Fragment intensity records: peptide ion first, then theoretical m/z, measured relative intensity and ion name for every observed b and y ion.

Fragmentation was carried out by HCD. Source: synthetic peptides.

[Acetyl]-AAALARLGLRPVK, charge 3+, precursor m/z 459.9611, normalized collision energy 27
147.113	3	y1
185.092	24	b2
256.129	17	b3
298.679	2	b6^2
369.213	2	b4
469.817	3	y8^2
505.335	35	y9^2
561.877	74	y10^2
597.396	86	y11^2
616.385	12	b12^2
632.914	100	y12^2
669.441	2	y6
782.525	1	y7

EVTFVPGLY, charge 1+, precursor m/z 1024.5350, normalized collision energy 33
182.081	5	y1
229.118	10	b2
295.165	16	y2
330.166	20	b3
352.187	7	y3
449.239	100	y4
477.234	25	b4
548.308	13	y5
576.303	4	b5

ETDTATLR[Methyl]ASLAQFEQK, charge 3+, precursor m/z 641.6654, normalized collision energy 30
147.113	10	y1
231.098	7	b2
275.171	14	y2
404.214	7	y3
551.282	20	y4
596.328	11	y10^2
652.870	29	y11^2
679.341	11	y5
703.394	100	y12^2
738.912	92	y13^2
750.378	27	y6
789.436	49	y14^2
846.949	66	y15^2
863.462	15	y7
897.473	12	y16^2
902.458	2	b8
950.494	5	y8
1021.531	5	y9

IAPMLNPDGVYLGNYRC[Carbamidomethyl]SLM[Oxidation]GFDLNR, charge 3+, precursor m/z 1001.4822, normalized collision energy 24
185.128	4	b2
402.246	4	y3
413.222	8	b4
526.306	8	b5
640.349	8	b6
859.891	8	y14^2
916.433	4	y15^2
997.964	8	y16^2
1076.009	15	y18^2
1182.049	100	y20^2
1239.070	50	y21^2
1295.613	19	y22^2
1361.133	8	y23^2
1409.659	15	y24^2

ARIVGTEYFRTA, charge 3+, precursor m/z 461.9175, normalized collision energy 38
171.118	1	b3^2
191.103	12	y2
228.146	8	b2
247.640	2	y4^2
329.171	2	y5^2
341.230	20	b3
347.204	35	y3
440.298	3	b4
494.272	100	y4
497.319	19	b5
598.367	19	b6
657.336	66	y5
727.410	25	b7
786.378	12	y6
887.426	2	y7
890.473	2	b8
944.447	5	y8
1043.516	4	y9

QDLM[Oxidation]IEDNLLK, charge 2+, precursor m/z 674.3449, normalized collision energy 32
147.113	61	y1
244.093	64	b2
260.197	53	y2
357.177	36	b3
373.281	14	y3
487.324	39	y4
496.260	9	y8^2
504.212	15	b4
552.802	6	y9^2
602.351	42	y5
617.296	3	b5
731.393	100	y6
746.339	1	b6
844.477	97	y7
861.366	1	b7
975.409	3	b8
991.513	29	y8
1104.597	16	y9
1219.624	6	y10